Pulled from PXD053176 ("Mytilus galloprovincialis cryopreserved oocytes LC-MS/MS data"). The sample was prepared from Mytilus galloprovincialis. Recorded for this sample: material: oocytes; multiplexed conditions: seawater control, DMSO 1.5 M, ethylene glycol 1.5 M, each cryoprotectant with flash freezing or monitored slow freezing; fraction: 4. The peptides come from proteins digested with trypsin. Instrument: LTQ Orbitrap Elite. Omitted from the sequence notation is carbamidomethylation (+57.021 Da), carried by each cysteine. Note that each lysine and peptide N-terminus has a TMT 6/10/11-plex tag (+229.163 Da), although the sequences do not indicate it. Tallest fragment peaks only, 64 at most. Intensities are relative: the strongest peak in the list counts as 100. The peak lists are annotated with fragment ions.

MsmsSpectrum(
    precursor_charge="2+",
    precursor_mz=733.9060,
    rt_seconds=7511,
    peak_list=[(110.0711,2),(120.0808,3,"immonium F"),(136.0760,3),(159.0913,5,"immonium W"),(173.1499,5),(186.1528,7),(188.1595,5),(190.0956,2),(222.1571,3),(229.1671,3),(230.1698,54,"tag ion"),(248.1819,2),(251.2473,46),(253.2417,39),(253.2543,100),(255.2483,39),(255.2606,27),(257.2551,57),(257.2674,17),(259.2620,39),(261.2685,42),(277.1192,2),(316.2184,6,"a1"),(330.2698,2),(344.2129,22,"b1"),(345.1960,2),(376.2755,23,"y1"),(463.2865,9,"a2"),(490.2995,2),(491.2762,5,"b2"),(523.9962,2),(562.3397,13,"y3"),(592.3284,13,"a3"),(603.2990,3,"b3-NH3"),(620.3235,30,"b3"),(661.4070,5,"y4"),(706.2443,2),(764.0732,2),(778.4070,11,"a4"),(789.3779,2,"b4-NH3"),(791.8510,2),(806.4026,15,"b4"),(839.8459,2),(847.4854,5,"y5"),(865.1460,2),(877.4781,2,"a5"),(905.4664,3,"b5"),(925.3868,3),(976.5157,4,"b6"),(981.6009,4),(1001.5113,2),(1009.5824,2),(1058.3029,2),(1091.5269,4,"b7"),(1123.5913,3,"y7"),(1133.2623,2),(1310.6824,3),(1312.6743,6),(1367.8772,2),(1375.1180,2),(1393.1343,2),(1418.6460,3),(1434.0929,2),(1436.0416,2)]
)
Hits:
1. NFEWVADK | 99%
Modifications: only the fixed ones
Mass error: +0.2 ppm
Bond coverage: 7 of 7
Observed mass: 1465.797 Da